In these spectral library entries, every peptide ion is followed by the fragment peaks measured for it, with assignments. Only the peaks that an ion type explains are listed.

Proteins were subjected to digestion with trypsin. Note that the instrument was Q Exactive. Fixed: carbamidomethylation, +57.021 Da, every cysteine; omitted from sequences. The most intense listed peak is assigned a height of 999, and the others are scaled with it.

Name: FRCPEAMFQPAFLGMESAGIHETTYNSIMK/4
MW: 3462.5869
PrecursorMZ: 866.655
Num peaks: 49
251.121 158 MF-CO internal
260.143 58 y2-H2O
276.135 467 FQ internal
278.154 353 y2
279.116 49 MF internal
287.151 86 b2-NH3
297.156 56 QPA internal
298.140 58 PEA internal
304.176 35 b2
316.166 618 PAF internal
318.181 53 FLG internal
381.174 58 b6++
387.134 47 CPE internal
391.237 74 y3
407.175 29 MFQ internal
429.250 117 PAFL internal
458.171 52 CPEA internal
464.208 64 b3
478.269 95 y4
486.272 61 PAFLG internal
592.311 107 y5
617.311 40 PAFLGM internal
662.309 73 a5
690.303 251 b5
733.348 46 a6
755.378 95 y6
761.340 454 b6
840.897 58 y15++
856.423 73 y7
864.387 259 a7
892.381 999 b7
934.930 165 y17++
957.472 176 y8
991.471 58 y18++
1011.455 186 a8
1039.449 330 b8
1065.001 28 y19++
1086.514 200 y9
1139.514 261 a9
1149.051 154 y21++
1167.509 693 b9
1223.574 348 y10
1335.599 89 b11
1393.681 217 y12
1464.716 90 y13
1482.666 30 b12
1551.747 135 y14
1680.788 82 y15
1868.854 90 y17
Estimated confidence: confident

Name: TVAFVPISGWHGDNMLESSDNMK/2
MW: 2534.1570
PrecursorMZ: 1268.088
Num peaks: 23
191.118 165 AF-CO internal
201.124 512 b2
219.113 179 AF internal
272.161 999 b3
298.176 49 PIS internal
318.181 144 VAF internal
391.233 329 a4
392.196 141 y3
401.218 255 b4-H2O
419.229 458 b4
500.287 175 b5-H2O
518.298 38 b5
594.254 65 y5
678.335 80 PISGWH internal
681.287 149 y6
810.328 57 y7
1168.497 66 y10
1340.545 166 y12
1477.598 157 y13
1854.880 49 b17
1999.857 47 y18-H2O
2000.852 131 y18-NH3
2017.877 485 y18
Estimated confidence: confident

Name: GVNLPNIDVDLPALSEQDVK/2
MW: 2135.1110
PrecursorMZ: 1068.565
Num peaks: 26
147.113 35 y1
157.097 284 b2
200.139 127 NL-CO internal
212.103 284 PN internal
228.135 100 NL internal
246.181 41 y2
271.140 999 b3
325.187 150 NLP internal
356.229 166 a4
384.224 64 b4
440.214 169 PNID internal
489.266 55 y4
539.281 38 PNIDV internal
595.320 28 b6
654.309 96 PNIDVD internal
691.376 29 b7-NH3
705.342 201 y6
708.404 53 b7
818.431 31 y7
986.516 569 y9
1099.600 201 y10
1214.624 146 y11
1313.693 103 y12
1428.721 215 y13
1541.803 36 y14
1752.901 212 y16
Estimated confidence: confident

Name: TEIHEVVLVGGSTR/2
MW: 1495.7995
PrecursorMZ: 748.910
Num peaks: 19
110.072 999 imm H
175.119 141 y1
203.103 91 a2
213.087 105 b2-H2O
231.098 511 b2
366.177 92 HEV internal
380.194 94 EIH internal
477.242 166 y5
481.241 110 b4
576.310 177 y6
610.284 426 b5
689.394 141 y7
709.351 189 b6
788.462 584 y8
887.531 601 y9
998.563 817 y10-H2O
1016.576 972 y10
1153.631 182 y11
1266.721 122 y12
Estimated confidence: confident